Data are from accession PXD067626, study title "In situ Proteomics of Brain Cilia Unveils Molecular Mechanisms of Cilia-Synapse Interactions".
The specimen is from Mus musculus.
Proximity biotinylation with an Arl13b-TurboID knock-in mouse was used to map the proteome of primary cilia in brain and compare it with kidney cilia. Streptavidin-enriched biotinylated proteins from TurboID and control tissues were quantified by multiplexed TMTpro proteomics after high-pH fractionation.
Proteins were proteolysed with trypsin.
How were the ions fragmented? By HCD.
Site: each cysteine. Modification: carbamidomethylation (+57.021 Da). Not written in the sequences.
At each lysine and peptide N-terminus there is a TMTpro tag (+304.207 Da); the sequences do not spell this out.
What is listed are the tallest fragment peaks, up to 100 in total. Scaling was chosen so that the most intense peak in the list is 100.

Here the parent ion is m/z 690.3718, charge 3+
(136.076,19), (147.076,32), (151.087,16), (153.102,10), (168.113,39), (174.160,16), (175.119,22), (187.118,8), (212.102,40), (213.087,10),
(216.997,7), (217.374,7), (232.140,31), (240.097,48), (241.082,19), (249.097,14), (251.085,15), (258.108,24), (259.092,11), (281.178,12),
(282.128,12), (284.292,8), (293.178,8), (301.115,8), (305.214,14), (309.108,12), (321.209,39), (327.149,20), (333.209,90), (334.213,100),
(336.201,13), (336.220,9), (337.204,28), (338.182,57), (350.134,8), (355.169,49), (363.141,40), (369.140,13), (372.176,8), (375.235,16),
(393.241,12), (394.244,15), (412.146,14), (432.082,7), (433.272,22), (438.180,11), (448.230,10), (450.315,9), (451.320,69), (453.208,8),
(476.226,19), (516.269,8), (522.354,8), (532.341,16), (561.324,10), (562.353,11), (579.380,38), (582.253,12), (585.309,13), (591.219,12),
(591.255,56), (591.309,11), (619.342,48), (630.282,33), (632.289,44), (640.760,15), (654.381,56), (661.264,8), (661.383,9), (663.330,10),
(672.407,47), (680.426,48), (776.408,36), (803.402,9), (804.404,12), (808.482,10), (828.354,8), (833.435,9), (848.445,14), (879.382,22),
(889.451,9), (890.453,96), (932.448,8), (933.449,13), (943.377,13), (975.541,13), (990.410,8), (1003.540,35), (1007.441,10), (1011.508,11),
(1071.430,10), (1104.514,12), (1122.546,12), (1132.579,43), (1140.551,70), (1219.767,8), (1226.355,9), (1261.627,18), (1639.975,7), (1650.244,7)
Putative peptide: QVEDGGLEEQTQK (99%)
Modified residues: only the fixed ones
Elemental formula: C75[13C]14H147N19[15N]4O32
Cleavages seen: 12 of 12
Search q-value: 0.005
Source protein: MICAL-like protein 1 (Micall1, Q8BGT6)
Organism: Mus musculus
Measured neutral mass: 2068.094 Da
Fragment ions:
305.214: cleaved tag
372.176: int(LEE)
433.272: b1
451.320: y1
532.341: b2
562.353: y2-NH3
579.380: y2
661.383: b3
680.426: y3
776.408: b4
808.482: y4
833.435: b5
890.453: b6
975.541: a7
1003.540: b7
1132.579: b8
1261.627: b9